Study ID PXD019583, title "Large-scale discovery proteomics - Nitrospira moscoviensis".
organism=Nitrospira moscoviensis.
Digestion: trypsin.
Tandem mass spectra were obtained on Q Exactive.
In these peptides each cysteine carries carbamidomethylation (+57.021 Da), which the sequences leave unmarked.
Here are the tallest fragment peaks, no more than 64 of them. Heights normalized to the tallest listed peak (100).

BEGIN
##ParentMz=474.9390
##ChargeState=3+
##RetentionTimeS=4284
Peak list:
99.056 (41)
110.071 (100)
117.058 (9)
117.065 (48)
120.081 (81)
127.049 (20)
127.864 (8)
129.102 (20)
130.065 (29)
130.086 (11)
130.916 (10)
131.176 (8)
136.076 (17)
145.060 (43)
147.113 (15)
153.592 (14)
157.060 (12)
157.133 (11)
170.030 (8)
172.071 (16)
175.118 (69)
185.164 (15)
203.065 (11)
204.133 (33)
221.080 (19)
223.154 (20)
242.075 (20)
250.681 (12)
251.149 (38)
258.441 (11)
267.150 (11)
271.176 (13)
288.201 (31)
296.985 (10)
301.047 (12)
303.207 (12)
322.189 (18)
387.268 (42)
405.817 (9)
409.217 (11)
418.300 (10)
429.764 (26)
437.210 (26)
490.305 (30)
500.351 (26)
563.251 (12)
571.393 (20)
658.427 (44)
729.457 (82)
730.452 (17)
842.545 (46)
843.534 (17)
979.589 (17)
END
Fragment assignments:
175.118	y1 +R
288.201	y2 +L
387.268	y3 +V
500.351	y4 +L
250.681	y4 2+
571.393	y5 +A
658.427	y6 +S
729.457	y7 +A
842.545	y8 +L
979.589	y9 +H
490.305	y9 2+
145.060	b2 +GS
271.176	y2-NH3
127.049	b2-H2O
242.075	b3-H2O
563.251	b6-H2O
117.065	a2
203.065	int SD
223.154	int LH-CO
251.149	int LH
322.189	int ALH
409.217	int HLAS
437.210	int DALH
110.071	imm. H
Possible peptides:
1. GSDALHLASALVLR 0.99
Molecular formula: C62H107N19O19 | Precursor error: -2.7 ppm | Protein's organism: Nitrospira moscoviensis | Order not fixed by the main ion series: G1-S2, D3-L5